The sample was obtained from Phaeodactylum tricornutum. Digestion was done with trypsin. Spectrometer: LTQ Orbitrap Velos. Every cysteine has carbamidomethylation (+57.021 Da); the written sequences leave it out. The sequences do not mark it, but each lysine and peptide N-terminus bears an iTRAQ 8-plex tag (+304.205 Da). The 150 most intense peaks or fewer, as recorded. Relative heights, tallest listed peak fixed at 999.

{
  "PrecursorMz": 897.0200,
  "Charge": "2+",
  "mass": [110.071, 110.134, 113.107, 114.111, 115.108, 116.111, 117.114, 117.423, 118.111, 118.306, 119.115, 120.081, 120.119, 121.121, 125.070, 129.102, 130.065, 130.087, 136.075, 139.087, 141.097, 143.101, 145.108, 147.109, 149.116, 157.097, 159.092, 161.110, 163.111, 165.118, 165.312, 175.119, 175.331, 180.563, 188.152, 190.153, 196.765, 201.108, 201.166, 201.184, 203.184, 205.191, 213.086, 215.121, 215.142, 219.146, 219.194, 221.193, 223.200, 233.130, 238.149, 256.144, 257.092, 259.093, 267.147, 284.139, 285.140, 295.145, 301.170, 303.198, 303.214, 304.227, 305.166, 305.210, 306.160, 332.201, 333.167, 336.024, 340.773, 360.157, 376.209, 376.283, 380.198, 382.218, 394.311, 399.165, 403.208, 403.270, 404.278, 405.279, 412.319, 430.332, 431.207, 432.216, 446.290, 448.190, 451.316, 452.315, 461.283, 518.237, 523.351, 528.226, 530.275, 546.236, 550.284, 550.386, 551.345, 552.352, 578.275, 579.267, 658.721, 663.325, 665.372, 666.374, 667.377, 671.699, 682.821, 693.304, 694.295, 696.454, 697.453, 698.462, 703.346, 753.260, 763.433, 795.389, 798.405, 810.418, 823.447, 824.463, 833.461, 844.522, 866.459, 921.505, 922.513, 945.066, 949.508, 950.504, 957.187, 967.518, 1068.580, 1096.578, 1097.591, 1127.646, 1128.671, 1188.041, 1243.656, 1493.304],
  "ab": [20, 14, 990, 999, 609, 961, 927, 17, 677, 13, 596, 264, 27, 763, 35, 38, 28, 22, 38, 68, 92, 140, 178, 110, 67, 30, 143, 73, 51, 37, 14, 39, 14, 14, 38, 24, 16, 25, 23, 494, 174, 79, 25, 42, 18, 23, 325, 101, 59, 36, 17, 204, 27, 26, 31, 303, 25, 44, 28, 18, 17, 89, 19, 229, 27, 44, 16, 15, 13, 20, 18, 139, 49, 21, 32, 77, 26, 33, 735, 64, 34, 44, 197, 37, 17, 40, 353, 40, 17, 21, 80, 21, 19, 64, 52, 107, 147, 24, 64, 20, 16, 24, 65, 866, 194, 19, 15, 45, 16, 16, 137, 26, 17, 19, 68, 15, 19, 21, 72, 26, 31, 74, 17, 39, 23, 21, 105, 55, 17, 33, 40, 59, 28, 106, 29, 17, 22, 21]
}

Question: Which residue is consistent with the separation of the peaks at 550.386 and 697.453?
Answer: Difference 147.067, in line with phenylalanine (F) (residue mass 147.068).

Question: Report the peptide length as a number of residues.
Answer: A total of 9 residues.

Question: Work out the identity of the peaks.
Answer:
| m/z | ion |
|---|---|
| 451.32 | y1 +K |
| 550.39 | y2 +V |
| 697.45 | y3 +F |
| 844.52 | y4 +F |
| 1127.65 | y6 +PW |
| 404.28 | b1 +V |
| 551.35 | b2 +F |
| 666.37 | b3 +D |
| 763.43 | b4 +P |
| 949.51 | b5 +W |
| 1096.58 | b6 +F |
| 1243.66 | b7 +F |
| 376.28 | a1 |
| 523.35 | a2 |
| 921.51 | a5 |
| 1068.58 | a6 |
| 360.16 | int(FDP) |
| 399.17 | int(DPW) |
| 431.21 | int(PWF) |
| 546.24 | int(FDPW) |
| 578.28 | int(PWFF) |
| 159.09 | imm W |
| 305.21 | intact tag |
| 113.11 | reporter |
| 114.11 | reporter |
| 115.11 | reporter |
| 116.11 | reporter |
| 117.11 | reporter |
| 118.11 | reporter |
| 119.12 | reporter |
| 120.12 | reporter |
| 121.12 | reporter |
| 405.28 | b1 M+1 |
| 452.32 | y1 M+1 |
| 552.35 | b2 M+1 |
| 667.38 | b3 M+1 |
| 698.46 | y3 M+1 |
| 922.51 | a5 M+1 |
| 950.50 | b5 M+1 |
| 1097.59 | b6 M+1 |

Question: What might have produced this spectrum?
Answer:
1) VFDPWFFVK: secure